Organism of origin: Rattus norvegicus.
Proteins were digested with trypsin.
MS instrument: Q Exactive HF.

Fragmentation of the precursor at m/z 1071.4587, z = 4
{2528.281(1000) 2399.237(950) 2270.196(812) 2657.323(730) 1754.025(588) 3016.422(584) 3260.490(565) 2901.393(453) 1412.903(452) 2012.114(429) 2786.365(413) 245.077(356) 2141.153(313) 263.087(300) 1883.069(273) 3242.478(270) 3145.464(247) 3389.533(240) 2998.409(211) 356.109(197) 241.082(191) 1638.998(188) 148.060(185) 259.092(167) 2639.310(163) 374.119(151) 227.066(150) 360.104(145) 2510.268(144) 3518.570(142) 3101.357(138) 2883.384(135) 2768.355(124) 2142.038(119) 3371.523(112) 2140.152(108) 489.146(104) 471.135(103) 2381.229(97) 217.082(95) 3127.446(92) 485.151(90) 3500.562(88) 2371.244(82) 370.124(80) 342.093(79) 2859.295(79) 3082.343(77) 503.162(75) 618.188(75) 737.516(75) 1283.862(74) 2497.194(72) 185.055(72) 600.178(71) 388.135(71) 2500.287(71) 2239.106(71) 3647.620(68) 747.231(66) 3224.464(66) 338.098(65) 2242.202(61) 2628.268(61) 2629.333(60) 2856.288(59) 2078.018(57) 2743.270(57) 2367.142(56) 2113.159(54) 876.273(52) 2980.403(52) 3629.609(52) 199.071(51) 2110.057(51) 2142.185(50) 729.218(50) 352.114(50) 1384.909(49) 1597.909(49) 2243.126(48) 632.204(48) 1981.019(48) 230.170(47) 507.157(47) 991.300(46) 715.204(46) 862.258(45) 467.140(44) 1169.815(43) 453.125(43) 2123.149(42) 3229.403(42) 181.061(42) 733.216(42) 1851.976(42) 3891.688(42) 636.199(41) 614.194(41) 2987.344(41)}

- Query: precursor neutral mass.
  4281.806 Da, calculated as (m/z − 1.00728) × 4.

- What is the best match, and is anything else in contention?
  1. (tmtpro)-K(tmtpro)K(tmtpro)NEPEDEEEEEEEDDEDEEEEDEDEE - 0.95

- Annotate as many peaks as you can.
  y1 148.060, int(ED-CO) 217.082, int(ED-H2O) 227.066, int(ED) 245.077, y2-H2O 259.092, int(EDD-H2O) 342.093, int(EDD) 360.104, int(EEE-H2O) 370.124, y3-H2O 374.119, int(EEE) 388.135, int(EEDD) 489.146, y4-H2O 503.162, y5-H2O 618.188, y5 636.199, b1 737.516, y6-H2O 747.231, y7-H2O 876.273, b2 1169.815, b3 1283.862, a4 1384.909, b4 1412.903, b6 1638.998, b7 1754.025, b8 1883.069, b9 2012.114, a10 2113.159, b10-H2O 2123.149, b10 2141.153, a11 2242.202, b11 2270.196, a12 2371.244, b12-H2O 2381.229, b12 2399.237, a13 2500.287, b13-H2O 2510.268, b13 2528.281, a14 2629.333, b14-H2O 2639.310, b14 2657.323, b17-H2O 2998.409, b17 3016.422, b19-H2O 3242.478, b19 3260.490, b20-H2O 3371.523, b20 3389.533, b21-H2O 3500.562, b21 3518.570, b22-H2O 3629.609, b22 3647.620, b24 3891.688

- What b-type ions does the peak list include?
  b1, b2, b3, b4, b6, b7, b8, b9, b10, b11, b12, b13, b14, b17, b19, b20, b21, b22 and b24.

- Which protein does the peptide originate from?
  High mobility group protein B2 (A0ABK0LBC4), residues 183 to 209.